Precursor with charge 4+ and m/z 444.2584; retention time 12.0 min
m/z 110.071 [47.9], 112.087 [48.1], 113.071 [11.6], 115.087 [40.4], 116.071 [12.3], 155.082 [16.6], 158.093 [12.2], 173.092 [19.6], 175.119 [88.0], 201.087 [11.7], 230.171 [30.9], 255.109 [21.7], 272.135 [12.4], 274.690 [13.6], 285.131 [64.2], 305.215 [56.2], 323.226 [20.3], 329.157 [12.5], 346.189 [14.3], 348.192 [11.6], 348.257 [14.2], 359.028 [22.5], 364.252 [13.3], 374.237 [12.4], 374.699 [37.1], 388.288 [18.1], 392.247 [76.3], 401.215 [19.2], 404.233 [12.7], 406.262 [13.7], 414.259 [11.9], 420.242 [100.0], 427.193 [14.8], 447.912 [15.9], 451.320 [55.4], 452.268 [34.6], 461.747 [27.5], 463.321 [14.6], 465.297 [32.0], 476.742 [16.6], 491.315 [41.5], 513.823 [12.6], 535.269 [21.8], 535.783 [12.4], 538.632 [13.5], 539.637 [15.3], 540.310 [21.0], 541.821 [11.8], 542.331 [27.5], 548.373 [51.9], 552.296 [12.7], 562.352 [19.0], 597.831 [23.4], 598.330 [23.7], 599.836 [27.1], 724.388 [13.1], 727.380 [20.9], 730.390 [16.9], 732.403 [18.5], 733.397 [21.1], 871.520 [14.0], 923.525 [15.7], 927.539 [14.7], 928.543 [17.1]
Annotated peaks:
451.320 y1
548.373 y2
274.690 y2++
465.297 y5++
513.823 y6++
542.331 y7++
452.268 y9+++
420.242 b1
535.269 b2
346.189 b3++
374.699 b4++
535.783 b7++
392.247 a1
329.157 internal DRG
112.087 immonium R-NH3
305.215 whole tag
Leading candidate: [TMTpro]-DDRGPPQRPK[TMTpro]
ID confidence: confident, 99%
Formula: C64[13C]14H130N20[15N]4O22 | Monoisotopic mass: 1773.0143 Da | Precursor mass error: -5.5 ppm | Matched intensity: 38% | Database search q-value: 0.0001 | Protein match: Eukaryotic translation initiation factor 4B (EIF4B, P23588) | Position in protein: 324-333 | Species: Homo sapiens | Stretches of unproven order: P6-Q7

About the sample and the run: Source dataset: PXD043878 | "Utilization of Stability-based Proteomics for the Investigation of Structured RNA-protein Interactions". The material is from Homo sapiens. The proteins underwent trypsin digestion. Recorded with HCD fragmentation (instrument: Orbitrap Exploris 480).